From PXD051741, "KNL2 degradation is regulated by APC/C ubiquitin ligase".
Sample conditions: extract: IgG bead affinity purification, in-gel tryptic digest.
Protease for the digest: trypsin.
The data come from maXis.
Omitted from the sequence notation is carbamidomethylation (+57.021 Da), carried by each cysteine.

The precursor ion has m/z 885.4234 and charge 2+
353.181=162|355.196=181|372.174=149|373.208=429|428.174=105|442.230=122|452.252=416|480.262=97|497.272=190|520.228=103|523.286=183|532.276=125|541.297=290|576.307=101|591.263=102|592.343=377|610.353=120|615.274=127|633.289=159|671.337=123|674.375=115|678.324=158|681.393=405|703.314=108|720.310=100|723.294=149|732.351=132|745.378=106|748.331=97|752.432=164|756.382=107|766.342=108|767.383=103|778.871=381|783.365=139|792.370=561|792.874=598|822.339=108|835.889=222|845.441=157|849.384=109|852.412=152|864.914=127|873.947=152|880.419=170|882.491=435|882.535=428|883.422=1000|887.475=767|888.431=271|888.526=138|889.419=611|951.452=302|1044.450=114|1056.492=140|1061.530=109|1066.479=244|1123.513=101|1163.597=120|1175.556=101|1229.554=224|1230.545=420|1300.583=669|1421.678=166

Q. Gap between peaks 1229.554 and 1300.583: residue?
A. The residue matching the gap of 71.029 is alanine (A), residue mass 71.037.

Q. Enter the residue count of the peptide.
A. The peptide is 16 residues long.

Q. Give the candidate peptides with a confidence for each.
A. {"VSPSVAYDATTM(+15.99)NELR": "very strong"}

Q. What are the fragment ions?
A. b4-H2O = 353.181, internal PSVA = 355.196, b5-H2O = 452.252, b6-H2O = 523.286, b6 = 541.297, y10++ = 615.274, internal PSVAYD = 633.289, y5 = 678.324, y14-H2O++ = 783.365, y14++ = 792.370, y14++ M+1 = 792.874, y15++ = 835.889, y7 = 880.419, y8 = 951.452, y9 = 1066.479, b12-CH4SO = 1175.556, y10 = 1229.554, y11 = 1300.583